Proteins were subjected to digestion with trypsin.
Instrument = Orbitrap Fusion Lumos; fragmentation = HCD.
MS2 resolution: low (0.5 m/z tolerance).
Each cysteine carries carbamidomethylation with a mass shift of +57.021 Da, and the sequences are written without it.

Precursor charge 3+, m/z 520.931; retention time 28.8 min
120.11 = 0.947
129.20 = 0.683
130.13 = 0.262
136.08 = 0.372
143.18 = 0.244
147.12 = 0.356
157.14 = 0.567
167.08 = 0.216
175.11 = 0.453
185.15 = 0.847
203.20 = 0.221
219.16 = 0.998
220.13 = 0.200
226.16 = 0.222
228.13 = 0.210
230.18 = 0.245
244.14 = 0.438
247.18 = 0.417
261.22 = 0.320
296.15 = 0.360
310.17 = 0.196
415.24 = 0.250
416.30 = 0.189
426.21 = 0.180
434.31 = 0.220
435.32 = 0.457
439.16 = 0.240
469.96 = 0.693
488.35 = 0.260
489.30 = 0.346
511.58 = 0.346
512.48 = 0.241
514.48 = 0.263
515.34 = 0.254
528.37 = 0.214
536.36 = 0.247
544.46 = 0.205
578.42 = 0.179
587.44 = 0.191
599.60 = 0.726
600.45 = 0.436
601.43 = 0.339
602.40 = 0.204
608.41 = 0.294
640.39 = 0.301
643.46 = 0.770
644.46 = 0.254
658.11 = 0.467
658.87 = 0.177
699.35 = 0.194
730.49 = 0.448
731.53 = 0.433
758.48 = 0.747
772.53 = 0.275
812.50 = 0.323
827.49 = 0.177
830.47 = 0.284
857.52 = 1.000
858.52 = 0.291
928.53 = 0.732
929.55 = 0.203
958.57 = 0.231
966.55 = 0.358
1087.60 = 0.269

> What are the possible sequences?
VFVQEGAHDAFVNK - 99%

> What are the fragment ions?
147.12 → y1
261.22 → y2
578.42 → y5
830.47 → y7
958.57 → y9
1087.60 → y10
544.46 → y10++
608.41 → y11++
658.11 → y12++
439.16 → y12+++
247.18 → b2
129.20 → y1-H2O
489.30 → y4-H2O
219.16 → a2
120.11 → immonium F

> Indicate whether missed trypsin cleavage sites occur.
It has none.

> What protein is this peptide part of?
Aldehyde dehydrogenase domain-containing protein (A0A913Y784), residues 296 to 309.